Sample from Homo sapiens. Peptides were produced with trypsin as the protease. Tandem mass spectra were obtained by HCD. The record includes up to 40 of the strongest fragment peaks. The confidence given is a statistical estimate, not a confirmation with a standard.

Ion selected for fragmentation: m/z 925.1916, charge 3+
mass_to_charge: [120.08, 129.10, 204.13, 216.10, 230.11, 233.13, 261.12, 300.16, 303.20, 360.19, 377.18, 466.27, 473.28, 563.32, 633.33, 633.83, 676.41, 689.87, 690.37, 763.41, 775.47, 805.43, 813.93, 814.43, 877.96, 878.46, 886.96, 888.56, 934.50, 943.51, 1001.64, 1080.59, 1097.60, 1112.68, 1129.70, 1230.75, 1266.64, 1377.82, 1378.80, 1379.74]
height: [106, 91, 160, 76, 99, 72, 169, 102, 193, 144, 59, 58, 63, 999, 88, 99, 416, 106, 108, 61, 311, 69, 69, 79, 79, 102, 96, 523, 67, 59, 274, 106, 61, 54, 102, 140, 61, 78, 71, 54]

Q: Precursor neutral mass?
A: 2772.553 Da, which is the difference m/z − 1.00728 multiplied by 3.

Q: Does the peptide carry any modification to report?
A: No modifications to list.

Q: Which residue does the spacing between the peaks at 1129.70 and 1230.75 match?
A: The step is 101.05; threonine (T) has residue mass 101.05 and matches it.

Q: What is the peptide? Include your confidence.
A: QSTFKKTYIGEIFTQILVLPYVGK (0.99)

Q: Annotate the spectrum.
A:
imm. F: 120.08
y1-H2O: 129.10
y2: 204.13
b2: 216.10
int TQ: 230.11
int PY-CO: 233.13
int PY: 261.12
int IGE: 300.16
y3: 303.20
int PYV: 360.19
int FTQ: 377.18
y4: 466.27
int VLPY: 473.28
y5: 563.32
b11-H2O^2: 633.33
b11-NH3^2: 633.83
y6: 676.41
b12-H2O^2: 689.87
b12-NH3^2: 690.37
b13-H2O^2: 763.41
y7: 775.47
b14-H2O^2: 813.93
b14-NH3^2: 814.43
b15-H2O^2: 877.96
b15-NH3^2: 878.46
b15^2: 886.96
y8: 888.56
b16-H2O^2: 934.50
b16^2: 943.51
y9: 1001.64
b9: 1097.60
y10-NH3: 1112.68
y10: 1129.70
y11: 1230.75
b11-NH3: 1266.64
y12: 1377.82

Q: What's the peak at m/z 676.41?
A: m/z 676.41 is labelled y6, which refers to the last 6 residues (LPYVGK), charge 1+.

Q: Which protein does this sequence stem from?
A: Serpin B6 (SERPINB6, P35237), residues 203 to 226.